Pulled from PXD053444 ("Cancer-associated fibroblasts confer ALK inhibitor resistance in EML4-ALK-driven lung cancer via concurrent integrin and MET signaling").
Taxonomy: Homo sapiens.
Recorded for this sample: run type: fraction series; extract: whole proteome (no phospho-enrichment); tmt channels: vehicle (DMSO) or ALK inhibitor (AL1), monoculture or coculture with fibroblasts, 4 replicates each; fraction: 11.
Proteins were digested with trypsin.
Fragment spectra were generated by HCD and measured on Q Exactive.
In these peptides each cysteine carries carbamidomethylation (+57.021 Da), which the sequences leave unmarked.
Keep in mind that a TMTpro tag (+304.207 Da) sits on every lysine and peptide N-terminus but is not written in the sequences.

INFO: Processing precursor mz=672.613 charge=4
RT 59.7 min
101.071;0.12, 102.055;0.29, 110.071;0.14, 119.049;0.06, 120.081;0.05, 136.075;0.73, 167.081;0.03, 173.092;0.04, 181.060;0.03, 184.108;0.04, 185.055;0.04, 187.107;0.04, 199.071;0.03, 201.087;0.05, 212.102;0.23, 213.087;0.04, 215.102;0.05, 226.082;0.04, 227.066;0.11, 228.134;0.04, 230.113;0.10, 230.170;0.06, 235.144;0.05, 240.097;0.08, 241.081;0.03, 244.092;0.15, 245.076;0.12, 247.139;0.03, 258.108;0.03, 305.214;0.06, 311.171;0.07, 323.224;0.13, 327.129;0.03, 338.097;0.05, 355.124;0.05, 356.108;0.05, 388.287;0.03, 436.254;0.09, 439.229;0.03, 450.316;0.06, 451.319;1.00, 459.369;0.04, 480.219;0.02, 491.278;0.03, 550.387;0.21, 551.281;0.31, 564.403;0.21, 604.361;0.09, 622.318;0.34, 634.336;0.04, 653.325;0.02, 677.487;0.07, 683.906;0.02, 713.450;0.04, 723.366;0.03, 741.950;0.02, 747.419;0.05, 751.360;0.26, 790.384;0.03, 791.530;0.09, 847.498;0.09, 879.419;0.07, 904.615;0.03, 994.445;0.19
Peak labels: {"101.071": "immonium Q", "102.055": "immonium E", "110.071": "immonium H", "173.092": "int(AE-CO)", "184.108": "int(PN-CO)", "187.107": "int(VD-CO)", "201.087": "int(AE)", "212.102": "int(PN)", "213.087": "int(DP)", "215.102": "int(VD)", "228.134": "int(VQ)", "230.113": "int(EQ-CO)", "240.097": "int(EQ-H2O)", "244.092": "int(QD)", "258.108": "int(EQ)", "305.214": "tag ion", "311.171": "int(PNV)", "327.129": "int(DPN)", "436.254": "b_1", "439.229": "int(PNVQ)", "451.319": "y_1", "480.219": "int(QVDH)", "551.281": "b_2", "564.403": "y_2", "622.318": "b_3", "653.325": "int(PNVQVD)", "677.487": "y_3", "683.906": "y_9-NH3 2+", "723.366": "a_4", "741.950": "y_10 2+", "751.360": "b_4", "791.530": "y_4", "847.498": "y_12 2+", "879.419": "b_5", "904.615": "y_5", "994.445": "b_6"}
What it could be:
  MDAEQDPNVQVDHLNLLK	0.99
Monoisotopic mass: 2686.4245 Da | Explained intensity: 66% | Cleavages seen: 12 of 17 | Source protein: Nucleobindin-1 (NUCB1, Q02818) | Taxon: Homo sapiens